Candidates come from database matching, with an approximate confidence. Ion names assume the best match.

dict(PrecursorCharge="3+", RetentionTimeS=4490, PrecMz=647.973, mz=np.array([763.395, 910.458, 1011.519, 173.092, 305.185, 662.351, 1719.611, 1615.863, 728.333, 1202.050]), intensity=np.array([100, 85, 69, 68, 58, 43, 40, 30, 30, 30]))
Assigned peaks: 305.19 y3, 662.35 y7, 763.40 y8, 910.46 y9, 1011.52 y10, 173.09 b2
Candidate: TATGDDLEQTFTSNGVTGK
Assignment confidence: highly likely, 90%
Molecular formula: C80H128N22O34 | Bond coverage: 6 of 18 | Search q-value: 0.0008 | Cleavage: one end was not made by the enzyme

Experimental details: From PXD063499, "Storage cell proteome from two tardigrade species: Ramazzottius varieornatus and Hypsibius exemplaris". The study's record names Ramazzottius varieornatus and Hypsibius exemplaris. Sample conditions: material: storage cells; treatment: starved 48 h. Proteins were digested with trypsin. The peptide ions were fragmented by HCD; the mass spectrometer was Orbitrap Exploris 480.